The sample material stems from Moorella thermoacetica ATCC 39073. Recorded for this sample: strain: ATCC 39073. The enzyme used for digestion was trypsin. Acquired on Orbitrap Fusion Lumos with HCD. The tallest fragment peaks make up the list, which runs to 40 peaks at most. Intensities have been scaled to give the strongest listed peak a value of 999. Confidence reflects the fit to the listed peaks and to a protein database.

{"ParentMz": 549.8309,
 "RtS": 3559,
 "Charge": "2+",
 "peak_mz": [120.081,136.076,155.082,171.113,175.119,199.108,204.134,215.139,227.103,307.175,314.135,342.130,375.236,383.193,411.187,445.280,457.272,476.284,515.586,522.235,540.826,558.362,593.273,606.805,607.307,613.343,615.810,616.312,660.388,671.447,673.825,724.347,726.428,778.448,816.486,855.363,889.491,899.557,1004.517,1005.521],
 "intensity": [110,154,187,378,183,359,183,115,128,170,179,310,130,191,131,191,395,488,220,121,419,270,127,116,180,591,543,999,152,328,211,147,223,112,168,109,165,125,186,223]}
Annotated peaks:
| m/z | ion |
|---|---|
| 204.13 | y2 +GK |
| 445.28 | y5 +AAV |
| 558.36 | y6 +I |
| 671.45 | y7 +L |
| 899.56 | y9 +DI |
| 411.19 | b4-NH3 |
| 778.45 | b8-H2O |
| 540.83 | precursor-H2O++ |
Best match: QADILIAAVGK
Posterior probability: 0.99
Modified residues: none
Chemical formula: C49H87N13O15
Monoisotopic mass: 1097.6445 Da
Intensity explained: 18%
Bond coverage: 5 of 10
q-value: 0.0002
Protein: Bifunctional protein FolD (folD, Q2RIB4)
Residues: 201-211
Observed mass: 1097.647 Da
Residues whose order the peaks leave open: Q1-A2, D3-I4, A7-V9, G10-K11